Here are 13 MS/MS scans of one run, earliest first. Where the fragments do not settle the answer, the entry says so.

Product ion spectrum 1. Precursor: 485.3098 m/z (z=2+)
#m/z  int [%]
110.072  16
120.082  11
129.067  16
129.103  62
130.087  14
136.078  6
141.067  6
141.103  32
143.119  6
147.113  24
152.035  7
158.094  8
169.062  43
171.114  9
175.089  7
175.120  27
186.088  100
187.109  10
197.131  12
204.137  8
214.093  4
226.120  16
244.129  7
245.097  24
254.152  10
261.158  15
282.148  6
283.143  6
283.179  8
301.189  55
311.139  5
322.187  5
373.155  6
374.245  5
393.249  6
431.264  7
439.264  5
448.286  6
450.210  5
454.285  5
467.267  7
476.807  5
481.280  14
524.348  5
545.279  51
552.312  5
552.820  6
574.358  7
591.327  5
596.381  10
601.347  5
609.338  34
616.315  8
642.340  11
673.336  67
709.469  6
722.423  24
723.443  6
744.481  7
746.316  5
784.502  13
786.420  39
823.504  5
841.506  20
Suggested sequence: K(+57.02)PLTVLNK (confidence 25%); alternatively (+57.02)-KPLTVLNK (confidence 10%); alternatively none of these (confidence 65%)
Too few site-determining ions to place the modification firmly.
What each peak is under the best match:
m/z 129.10: y1-H2O
m/z 147.11: y1
m/z 261.16: y2
m/z 130.09: y1-NH3
m/z 784.50: y7
m/z 596.38: b5
m/z 283.18: b2
m/z 574.36: y5
m/z 244.13: y2-NH3
m/z 709.47: b6
m/z 476.81: precursor-NH3++
m/z 823.50: b7
m/z 374.25: y3

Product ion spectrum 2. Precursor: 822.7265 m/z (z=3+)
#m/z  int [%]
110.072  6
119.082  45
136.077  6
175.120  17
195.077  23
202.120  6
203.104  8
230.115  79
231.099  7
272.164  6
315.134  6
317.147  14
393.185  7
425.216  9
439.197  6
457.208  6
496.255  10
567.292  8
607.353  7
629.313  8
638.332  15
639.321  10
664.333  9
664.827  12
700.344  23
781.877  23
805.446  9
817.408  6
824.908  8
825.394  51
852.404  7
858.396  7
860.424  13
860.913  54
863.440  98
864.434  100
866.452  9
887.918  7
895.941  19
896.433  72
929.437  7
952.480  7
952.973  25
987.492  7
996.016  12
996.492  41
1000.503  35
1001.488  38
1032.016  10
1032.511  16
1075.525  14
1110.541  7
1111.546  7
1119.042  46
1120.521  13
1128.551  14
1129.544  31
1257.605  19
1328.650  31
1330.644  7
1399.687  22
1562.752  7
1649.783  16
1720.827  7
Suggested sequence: TQSSASLAASYAAQQ(+0.98)HPQAAASYR (confidence 40%); alternatively TQSSASLAASYAAQ(+0.98)QHPQAAASYR (confidence 30%); alternatively TQSSASLAASYAAQQHPQ(+0.98)AAASYR (confidence 30%)
Too few site-determining ions to place the modification firmly.
What each peak is under the best match:
m/z 863.44: y8
m/z 230.12: b2
m/z 896.43: y17++
m/z 860.91: y16++
m/z 825.39: y15++
m/z 1119.04: y22++
m/z 996.49: y19++
m/z 1000.50: y9
m/z 1328.65: y12
m/z 1129.54: y10
m/z 952.97: y18++
m/z 700.34: y13++
m/z 781.88: y14++
m/z 1399.69: y13
m/z 1257.61: y11
m/z 175.12: y1
m/z 1032.51: y20++ iso1
m/z 1649.78: y15
m/z 638.33: y6
m/z 317.15: b3
m/z 1075.53: y21++
m/z 1120.52: b12-H2O
m/z 664.83: y12++
m/z 1032.02: y20++
m/z 496.26: y4
m/z 425.22: y3
m/z 567.29: y5
m/z 629.31: y11++
m/z 1111.55: y10-H2O
m/z 887.92: y17-NH3++
m/z 1562.75: y14
m/z 1110.54: y22-NH3++
m/z 852.40: y16-NH3++
m/z 987.49: y19-H2O++
m/z 1720.83: y16
m/z 136.08: imm. Y
m/z 110.07: imm. H
m/z 457.21: b5-H2O
m/z 202.12: a2
m/z 817.41: b9
m/z 272.16: ASL internal

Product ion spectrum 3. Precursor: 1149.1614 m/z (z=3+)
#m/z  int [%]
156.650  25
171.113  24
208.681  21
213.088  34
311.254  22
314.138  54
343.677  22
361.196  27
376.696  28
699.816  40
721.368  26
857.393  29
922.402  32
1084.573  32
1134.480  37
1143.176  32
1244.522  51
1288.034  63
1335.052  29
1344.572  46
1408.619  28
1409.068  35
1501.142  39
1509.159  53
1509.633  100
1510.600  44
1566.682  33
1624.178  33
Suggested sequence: TPDLSNQNSSDQANEEWETASESSDFNERR picked at isotope +2 (confidence 20%); alternatively TPDLSNQNSSDQAN(+0.98)EEWETASESSDFNERR picked at isotope +1 (confidence 20%); alternatively TPDLSN(+0.98)QNSSDQANEEWETASESSDFNERR picked at isotope +1 (confidence 5%); alternatively TPDLSNQNSSDQ(+0.98)ANEEWETASESSDFNERR picked at isotope +1 (confidence 5%); alternatively none of these (confidence 50%)
Deamidation and a 13C precursor both add about 1 Da.
What each peak is under the best match:
m/z 1509.63: y13-H2O
m/z 314.14: b3
m/z 1509.16: y26++
m/z 1344.57: y23++
m/z 699.82: y12++
m/z 1134.48: y19-NH3++
m/z 857.39: y14++
m/z 1408.62: y24++
m/z 361.20: y5++
m/z 721.37: y5
m/z 171.11: a2

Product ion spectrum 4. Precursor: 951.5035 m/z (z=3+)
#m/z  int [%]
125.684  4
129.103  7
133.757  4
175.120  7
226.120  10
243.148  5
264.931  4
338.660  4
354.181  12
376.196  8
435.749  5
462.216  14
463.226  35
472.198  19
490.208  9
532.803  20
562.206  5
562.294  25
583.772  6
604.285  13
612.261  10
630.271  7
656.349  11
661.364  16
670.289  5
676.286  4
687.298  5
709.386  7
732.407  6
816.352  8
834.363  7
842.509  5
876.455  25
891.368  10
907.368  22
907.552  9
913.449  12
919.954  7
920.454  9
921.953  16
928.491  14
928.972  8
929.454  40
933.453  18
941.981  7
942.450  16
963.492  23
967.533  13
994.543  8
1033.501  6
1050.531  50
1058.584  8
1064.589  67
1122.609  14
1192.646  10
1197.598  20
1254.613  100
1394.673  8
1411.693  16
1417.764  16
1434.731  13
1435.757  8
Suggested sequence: not identified

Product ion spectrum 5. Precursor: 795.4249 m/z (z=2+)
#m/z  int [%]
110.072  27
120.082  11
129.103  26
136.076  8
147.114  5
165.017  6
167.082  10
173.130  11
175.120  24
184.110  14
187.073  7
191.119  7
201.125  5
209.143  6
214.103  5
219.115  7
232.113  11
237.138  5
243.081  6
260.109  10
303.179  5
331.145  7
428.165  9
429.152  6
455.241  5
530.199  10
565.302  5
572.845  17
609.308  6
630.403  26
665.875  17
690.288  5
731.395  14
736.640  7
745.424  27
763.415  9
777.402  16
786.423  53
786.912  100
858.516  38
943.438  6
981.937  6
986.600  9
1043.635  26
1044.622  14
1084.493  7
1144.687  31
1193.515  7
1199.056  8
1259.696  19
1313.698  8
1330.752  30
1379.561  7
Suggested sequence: QMADTGKLN(+0.98)TLLQR (confidence 98%)
Mass error: +6.9 ppm
Explained intensity: 67%
What each peak is:
m/z 786.91: precursor-NH3++
m/z 786.42: precursor-H2O++
m/z 858.52: y7
m/z 1144.69: y10
m/z 1330.75: y12
m/z 745.42: y6
m/z 630.40: y5
m/z 1043.64: y9
m/z 175.12: y1
m/z 1259.70: y11
m/z 665.88: y12++
m/z 572.85: y10++
m/z 731.40: y13++
m/z 232.11: a2
m/z 260.11: b2
m/z 530.20: b5-NH3
m/z 986.60: y8
m/z 428.17: b4-H2O
m/z 1313.70: y12-NH3
m/z 331.15: b3
m/z 187.07: AD internal
m/z 429.15: b4-NH3
m/z 243.08: b2-NH3
m/z 943.44: b9-NH3
m/z 303.18: y2

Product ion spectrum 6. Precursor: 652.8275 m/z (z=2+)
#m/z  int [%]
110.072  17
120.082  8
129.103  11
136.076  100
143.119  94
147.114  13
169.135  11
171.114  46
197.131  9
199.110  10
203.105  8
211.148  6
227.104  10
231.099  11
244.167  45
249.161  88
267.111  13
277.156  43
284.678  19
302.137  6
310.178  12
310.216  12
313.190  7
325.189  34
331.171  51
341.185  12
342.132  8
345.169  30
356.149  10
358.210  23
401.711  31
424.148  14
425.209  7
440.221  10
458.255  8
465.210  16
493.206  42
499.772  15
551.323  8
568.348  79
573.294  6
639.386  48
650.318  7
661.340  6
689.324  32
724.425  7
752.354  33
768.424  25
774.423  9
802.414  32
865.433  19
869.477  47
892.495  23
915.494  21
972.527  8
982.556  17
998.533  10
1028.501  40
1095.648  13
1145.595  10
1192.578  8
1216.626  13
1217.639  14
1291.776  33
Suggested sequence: YLYLTPQ(+0.98)DYK (confidence 60%); alternatively none of these (confidence 40%)
What each peak is:
m/z 136.08: imm. Y
m/z 249.16: a2
m/z 277.16: b2
m/z 1028.50: y8
m/z 752.35: y6
m/z 865.43: y7
m/z 147.11: y1
m/z 310.18: y2
m/z 129.10: y1-H2O
m/z 440.22: b3
m/z 342.13: PQ(+0.98)D internal
m/z 425.21: y3

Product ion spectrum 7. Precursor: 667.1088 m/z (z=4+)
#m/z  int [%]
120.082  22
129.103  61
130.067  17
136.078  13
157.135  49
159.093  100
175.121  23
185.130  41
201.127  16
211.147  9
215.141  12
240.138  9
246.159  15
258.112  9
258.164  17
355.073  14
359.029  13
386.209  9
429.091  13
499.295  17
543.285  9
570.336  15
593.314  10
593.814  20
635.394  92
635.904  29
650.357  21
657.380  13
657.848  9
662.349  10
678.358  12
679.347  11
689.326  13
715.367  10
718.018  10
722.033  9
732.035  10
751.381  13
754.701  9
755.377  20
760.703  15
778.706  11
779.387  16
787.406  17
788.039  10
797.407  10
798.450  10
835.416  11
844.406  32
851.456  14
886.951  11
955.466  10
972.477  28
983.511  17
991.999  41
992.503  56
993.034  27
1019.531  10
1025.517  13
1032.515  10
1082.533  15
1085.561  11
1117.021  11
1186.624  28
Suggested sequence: IAAGEKIPLSQEEITLQGH(+57.02)AFEAR (confidence 40%); alternatively none of these (confidence 60%)
What each peak is:
m/z 992.50: y17++ iso1
m/z 157.14: a2
m/z 992.00: y17++
m/z 185.13: b2
m/z 844.41: y7
m/z 972.48: y8
m/z 1186.62: y10
m/z 175.12: y1
m/z 120.08: imm. F
m/z 650.36: y11++
m/z 593.81: y10++
m/z 787.41: y6
m/z 983.51: y17-NH3++
m/z 779.39: y13++
m/z 570.34: b6
m/z 246.16: y2
m/z 851.46: y23+++
m/z 886.95: y15++
m/z 1085.56: y9
m/z 593.31: y5
m/z 955.47: y8-NH3
m/z 543.29: y9++
m/z 258.11: AGE internal
m/z 386.21: AGEK internal

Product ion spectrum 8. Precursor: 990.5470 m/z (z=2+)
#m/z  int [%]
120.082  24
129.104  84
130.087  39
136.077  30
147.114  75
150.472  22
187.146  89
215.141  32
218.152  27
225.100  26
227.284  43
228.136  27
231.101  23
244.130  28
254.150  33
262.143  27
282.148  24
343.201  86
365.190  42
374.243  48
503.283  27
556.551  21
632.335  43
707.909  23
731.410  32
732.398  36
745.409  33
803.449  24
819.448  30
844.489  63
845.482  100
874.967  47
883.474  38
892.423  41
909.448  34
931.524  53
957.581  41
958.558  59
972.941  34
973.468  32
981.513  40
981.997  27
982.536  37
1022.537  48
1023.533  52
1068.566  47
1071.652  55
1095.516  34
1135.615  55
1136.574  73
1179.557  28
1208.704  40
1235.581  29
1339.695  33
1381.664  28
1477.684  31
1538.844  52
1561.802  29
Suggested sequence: TIQVENSHLILTGAGALN(+0.98)K (confidence 98%)
Mass error: +5.4 ppm
Explained intensity: 55%
What each peak is:
m/z 845.48: y9
m/z 187.15: a2
m/z 343.20: b3
m/z 129.10: y1-H2O
m/z 147.11: y1
m/z 958.56: y10
m/z 1071.65: y11
m/z 1135.62: b10
m/z 931.52: y18-NH3++
m/z 1023.53: b9 iso1
m/z 1538.84: y15
m/z 1022.54: b9
m/z 874.97: y17-NH3++
m/z 892.42: b8-NH3
m/z 1208.70: y12
m/z 130.09: y1-NH3
m/z 883.47: y17++
m/z 732.40: y8
m/z 909.45: b8
m/z 215.14: b2
m/z 819.45: y16++
m/z 244.13: y2-H2O
m/z 262.14: y2
m/z 503.28: y5
m/z 228.14: QV internal
m/z 225.10: SH internal
m/z 803.45: b16++

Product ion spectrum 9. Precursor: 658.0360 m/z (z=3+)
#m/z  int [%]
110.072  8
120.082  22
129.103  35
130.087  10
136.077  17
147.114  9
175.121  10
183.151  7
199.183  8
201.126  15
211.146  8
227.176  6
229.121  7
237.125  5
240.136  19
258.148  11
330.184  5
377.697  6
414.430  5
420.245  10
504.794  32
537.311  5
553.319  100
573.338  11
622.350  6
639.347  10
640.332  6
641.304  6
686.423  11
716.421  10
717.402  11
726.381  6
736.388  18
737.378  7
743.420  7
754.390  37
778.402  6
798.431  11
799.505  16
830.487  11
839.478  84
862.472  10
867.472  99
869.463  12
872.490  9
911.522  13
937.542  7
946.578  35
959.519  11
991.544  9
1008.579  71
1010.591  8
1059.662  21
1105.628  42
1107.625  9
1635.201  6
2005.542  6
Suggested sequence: VEGRPGASLPPLDLQALE(-18.01)K (confidence 80%); alternatively VEGRPGASLPPLD(-18.01)LQALEK (confidence 10%)
Too few site-determining ions to place the modification firmly.
What each peak is under the best match:
m/z 553.32: y10++
m/z 867.47: b9
m/z 839.48: a9
m/z 1008.58: y9
m/z 1105.63: y10
m/z 754.39: b8
m/z 129.10: y1-H2O
m/z 504.79: y9++
m/z 240.14: y2-H2O
m/z 201.13: a2
m/z 911.52: y8
m/z 717.40: y14++
m/z 798.43: y7
m/z 258.15: y2
m/z 130.09: y1-NH3
m/z 147.11: y1
m/z 991.54: y9-NH3
m/z 872.49: y17++
m/z 211.15: LP internal
m/z 183.15: LP-CO internal
m/z 229.12: b2
m/z 377.70: b8++

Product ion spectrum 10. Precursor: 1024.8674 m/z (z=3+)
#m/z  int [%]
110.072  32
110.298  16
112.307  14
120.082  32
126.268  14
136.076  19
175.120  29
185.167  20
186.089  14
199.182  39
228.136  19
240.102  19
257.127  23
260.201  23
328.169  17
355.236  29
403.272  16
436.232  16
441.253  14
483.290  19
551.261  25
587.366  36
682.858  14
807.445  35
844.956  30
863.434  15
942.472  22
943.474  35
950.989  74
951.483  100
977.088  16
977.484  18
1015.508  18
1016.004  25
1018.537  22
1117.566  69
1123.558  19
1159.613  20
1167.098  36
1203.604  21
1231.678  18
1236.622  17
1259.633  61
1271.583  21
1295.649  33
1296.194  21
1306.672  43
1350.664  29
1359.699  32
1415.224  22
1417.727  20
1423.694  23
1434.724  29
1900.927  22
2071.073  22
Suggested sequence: IIQQAGQVWFPDSAFKTYQAIKDFNR picked at isotope +1 (confidence 80%); alternatively IIQQAGQ(+0.98)VWFPDSAFKTYQAIKDFNR (confidence 5%)
Deamidation and a 13C precursor both add about 1 Da.
What each peak is under the best match:
m/z 951.48: y16++ iso1
m/z 950.99: y16++
m/z 1117.57: y18++
m/z 1259.63: y21++
m/z 199.18: a2
m/z 1167.10: y19++
m/z 120.08: imm. F
m/z 844.96: y14++
m/z 355.24: b3
m/z 175.12: y1
m/z 1350.66: y23-NH3++
m/z 1016.00: y17-NH3++
m/z 551.26: y4
m/z 257.13: QQ internal
m/z 1018.54: precursor-H2O+++
m/z 942.47: y16-NH3++
m/z 483.29: b4
m/z 136.08: imm. Y
m/z 228.14: QV internal
m/z 1015.51: y17-H2O++
m/z 436.23: y3
m/z 186.09: GQ internal

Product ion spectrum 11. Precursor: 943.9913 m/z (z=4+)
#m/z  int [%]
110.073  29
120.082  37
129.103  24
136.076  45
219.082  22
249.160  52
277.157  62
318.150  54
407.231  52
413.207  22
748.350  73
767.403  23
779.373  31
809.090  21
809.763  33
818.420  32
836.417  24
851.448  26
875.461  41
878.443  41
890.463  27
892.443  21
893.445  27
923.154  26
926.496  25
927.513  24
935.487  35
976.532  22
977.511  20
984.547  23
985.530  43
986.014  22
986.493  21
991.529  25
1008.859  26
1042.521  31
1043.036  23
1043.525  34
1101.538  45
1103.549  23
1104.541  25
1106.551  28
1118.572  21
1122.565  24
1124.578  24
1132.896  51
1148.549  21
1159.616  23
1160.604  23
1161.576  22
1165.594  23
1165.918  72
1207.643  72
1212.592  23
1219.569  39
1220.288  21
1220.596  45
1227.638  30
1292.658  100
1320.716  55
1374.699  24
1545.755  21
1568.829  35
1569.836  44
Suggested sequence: IYVSANSGARIGLAEEIRHMFHVAWVDPEDPYK picked at isotope +2 (confidence 45%); alternatively IYVSAN(+0.98)SGARIGLAEEIRHMFHVAWVDPEDPYK picked at isotope +1 (confidence 15%); alternatively none of these (confidence 40%)
Deamidation and a 13C precursor both add about 1 Da.
What each peak is under the best match:
m/z 748.35: y6
m/z 1165.92: y31+++ iso1
m/z 277.16: b2
m/z 249.16: a2
m/z 407.23: y3
m/z 136.08: imm. Y
m/z 1219.57: y10
m/z 120.08: imm. F
m/z 818.42: b22+++
m/z 110.07: imm. H
m/z 851.45: b23+++
m/z 129.10: y1-H2O
m/z 1165.59: y31+++
m/z 1103.55: y29+++
m/z 1148.55: y9

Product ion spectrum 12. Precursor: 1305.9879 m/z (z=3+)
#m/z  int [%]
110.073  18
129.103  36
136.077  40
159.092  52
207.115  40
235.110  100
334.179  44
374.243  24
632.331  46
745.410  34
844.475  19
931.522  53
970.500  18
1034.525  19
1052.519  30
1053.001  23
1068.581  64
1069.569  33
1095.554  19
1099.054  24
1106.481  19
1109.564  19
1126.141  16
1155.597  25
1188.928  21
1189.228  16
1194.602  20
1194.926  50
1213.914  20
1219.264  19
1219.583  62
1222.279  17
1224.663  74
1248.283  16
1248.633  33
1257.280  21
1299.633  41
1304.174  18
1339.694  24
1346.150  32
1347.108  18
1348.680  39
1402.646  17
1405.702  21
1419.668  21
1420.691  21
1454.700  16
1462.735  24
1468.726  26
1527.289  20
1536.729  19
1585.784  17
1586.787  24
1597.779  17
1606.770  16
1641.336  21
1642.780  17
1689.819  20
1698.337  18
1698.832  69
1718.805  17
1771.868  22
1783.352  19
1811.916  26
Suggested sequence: AYVWDNNKDLAEWLEKQLTEEDGVHSVIEENIK picked at isotope +1 (confidence 99%)
Explained intensity: 70%
What each peak is:
m/z 235.11: b2
m/z 1224.66: y11
m/z 1698.83: y15
m/z 1068.58: y9
m/z 1219.58: b10
m/z 931.52: y8
m/z 159.09: imm. W
m/z 632.33: y5
m/z 334.18: b3
m/z 1299.63: precursor-H2O+++
m/z 136.08: imm. Y
m/z 207.12: a2
m/z 1348.68: y23++
m/z 129.10: y1-H2O
m/z 745.41: y6
m/z 1248.63: y21++
m/z 1346.15: b22++
m/z 1052.52: b17++
m/z 1468.73: y13
m/z 1811.92: y16
m/z 1155.60: y20++
m/z 1339.69: y12
m/z 1462.74: y25++
m/z 1099.05: y19++
m/z 374.24: y3
m/z 1419.67: b12
m/z 1689.82: y29-NH3++
m/z 1034.53: y18++
m/z 1106.48: b9
m/z 844.48: y7
m/z 970.50: y17++
m/z 110.07: imm. H
m/z 1698.34: y29++
m/z 1304.17: y22-H2O++
m/z 1585.78: b27++
m/z 1402.65: b12-NH3
m/z 1718.81: b14
m/z 1597.78: y14

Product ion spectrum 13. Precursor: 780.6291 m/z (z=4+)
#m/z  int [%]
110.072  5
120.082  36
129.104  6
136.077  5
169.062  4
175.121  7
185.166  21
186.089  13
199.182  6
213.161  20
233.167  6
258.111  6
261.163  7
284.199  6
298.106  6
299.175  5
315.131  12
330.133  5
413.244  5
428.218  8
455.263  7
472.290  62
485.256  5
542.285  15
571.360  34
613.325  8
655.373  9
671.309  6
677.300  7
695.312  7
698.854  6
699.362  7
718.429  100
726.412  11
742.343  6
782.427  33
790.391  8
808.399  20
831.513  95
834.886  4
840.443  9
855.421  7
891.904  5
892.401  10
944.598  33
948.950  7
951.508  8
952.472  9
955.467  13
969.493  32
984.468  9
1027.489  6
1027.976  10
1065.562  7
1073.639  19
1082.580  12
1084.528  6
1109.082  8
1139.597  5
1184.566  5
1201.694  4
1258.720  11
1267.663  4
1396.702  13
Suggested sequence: unidentified

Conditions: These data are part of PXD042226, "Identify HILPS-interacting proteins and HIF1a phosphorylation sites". The sample was prepared from Homo sapiens. Sample conditions: material: RNA pull-down eluate; treatment: bait: biotinylated sense HILPS RNA. Enzymatic digestion was performed using trypsin. Fragmentation was carried out by HCD, with Q Exactive as the instrument.